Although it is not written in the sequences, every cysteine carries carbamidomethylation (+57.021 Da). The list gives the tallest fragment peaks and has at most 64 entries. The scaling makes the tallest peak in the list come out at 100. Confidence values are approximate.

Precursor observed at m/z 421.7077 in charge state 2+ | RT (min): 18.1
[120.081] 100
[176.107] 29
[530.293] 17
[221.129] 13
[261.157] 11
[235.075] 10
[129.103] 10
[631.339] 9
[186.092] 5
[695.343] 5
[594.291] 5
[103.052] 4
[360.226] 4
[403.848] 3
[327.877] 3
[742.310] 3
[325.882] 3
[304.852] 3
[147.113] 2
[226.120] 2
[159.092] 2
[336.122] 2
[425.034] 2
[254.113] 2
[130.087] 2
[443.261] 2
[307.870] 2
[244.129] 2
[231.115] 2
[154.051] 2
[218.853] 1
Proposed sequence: FTSM[Oxidation]VNK
Confidence in the match: 99%
Modified residues: oxidation on M4; Backbone bonds with an ion: 5 of 6; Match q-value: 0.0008; Source protein: (R)-2-hydroxyglutaryl-CoA dehydratase subunit beta (TPE_0431, S5ZK33); Location: 243-249; Order not fixed by the main ion series: S3-M4
Assigned peaks: 147.11 [y1 +K], 261.16 [y2 +N], 360.23 [y3 +V], 594.29 [y5 +SM[Oxidation]], 695.34 [y6 +T], 129.10 [y1-H2O], 130.09 [y1-NH3], 244.13 [y2-NH3], 443.26 [y4-CH4SO], 530.29 [y5-CH4SO], 631.34 [y6-CH4SO], 231.12 [b2-H2O], 221.13 [a2], 235.08 [int. SM[Oxidation]], 336.12 [int. TSM[Oxidation]], 120.08 [Imm-F]

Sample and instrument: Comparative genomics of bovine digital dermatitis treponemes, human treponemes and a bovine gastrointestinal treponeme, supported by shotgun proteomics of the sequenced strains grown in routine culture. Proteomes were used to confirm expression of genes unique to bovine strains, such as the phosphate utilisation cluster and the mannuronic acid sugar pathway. Sample details: organism: Treponema pedis; material: cell pellet. Digestion enzyme: trypsin. Spectra from Q Exactive.